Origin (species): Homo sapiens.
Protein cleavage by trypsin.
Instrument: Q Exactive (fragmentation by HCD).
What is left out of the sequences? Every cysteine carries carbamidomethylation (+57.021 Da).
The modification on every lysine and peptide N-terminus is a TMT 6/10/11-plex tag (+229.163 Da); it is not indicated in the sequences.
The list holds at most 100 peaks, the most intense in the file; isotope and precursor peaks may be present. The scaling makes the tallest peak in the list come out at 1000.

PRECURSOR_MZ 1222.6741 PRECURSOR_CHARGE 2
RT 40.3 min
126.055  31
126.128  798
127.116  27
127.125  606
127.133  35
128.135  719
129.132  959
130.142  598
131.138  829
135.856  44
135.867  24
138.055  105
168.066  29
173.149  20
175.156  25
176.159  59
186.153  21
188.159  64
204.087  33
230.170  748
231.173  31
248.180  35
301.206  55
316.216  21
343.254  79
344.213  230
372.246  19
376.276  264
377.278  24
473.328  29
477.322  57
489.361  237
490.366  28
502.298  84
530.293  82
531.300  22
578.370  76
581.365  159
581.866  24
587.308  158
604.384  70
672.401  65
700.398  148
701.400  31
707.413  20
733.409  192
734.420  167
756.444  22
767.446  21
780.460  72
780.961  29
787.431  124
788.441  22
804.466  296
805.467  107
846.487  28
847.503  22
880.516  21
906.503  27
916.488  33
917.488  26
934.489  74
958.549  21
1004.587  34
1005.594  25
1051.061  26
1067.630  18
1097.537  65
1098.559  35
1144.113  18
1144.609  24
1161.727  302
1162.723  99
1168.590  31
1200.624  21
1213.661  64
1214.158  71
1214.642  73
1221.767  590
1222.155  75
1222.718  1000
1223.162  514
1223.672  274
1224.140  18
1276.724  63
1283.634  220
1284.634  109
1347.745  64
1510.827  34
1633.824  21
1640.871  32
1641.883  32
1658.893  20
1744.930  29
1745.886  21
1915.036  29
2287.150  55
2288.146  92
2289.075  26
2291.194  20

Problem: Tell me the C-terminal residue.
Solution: Residue: lysine (K).

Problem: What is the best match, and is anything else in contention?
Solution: {"NWGLSFYADKPETTK": "99%"}

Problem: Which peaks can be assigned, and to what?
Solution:
y1	376.276
y2	477.322
y3	578.370
y4	707.413
y5	804.466
y6	1161.727
y9	1510.827
y11	1744.930
y13	1915.036
y14^2	1051.061
b1	344.213
b2	530.293
b3	587.308
b4	700.398
b5	787.431
b6	934.489
b8	1168.590
b9	1283.634
b10	1640.871
b6-H2O	916.488
a1	316.216
a2	502.298
a4	672.401
a6	906.503
precursor-H2O^2	1213.661
tag ion	230.170
reporter ion	126.128
reporter ion	127.125
reporter ion	127.133
reporter ion	128.135
reporter ion	129.132
reporter ion	130.142
reporter ion	131.138
tag ion 13C	231.173
y1 13C	377.278
b2 13C	531.300
b4 13C	701.400
b5 13C	788.441
y5 13C	805.467
b6-H2O 13C	917.488
y6 13C	1162.723
precursor-H2O^2 13C	1214.158
b9 13C	1284.634
b10 13C	1641.883

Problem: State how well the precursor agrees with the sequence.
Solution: The calculated m/z is 1222.6751, so the error is -0.8 ppm.

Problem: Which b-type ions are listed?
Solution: b1, b2, b3, b4, b5, b6, b8, b9 and b10.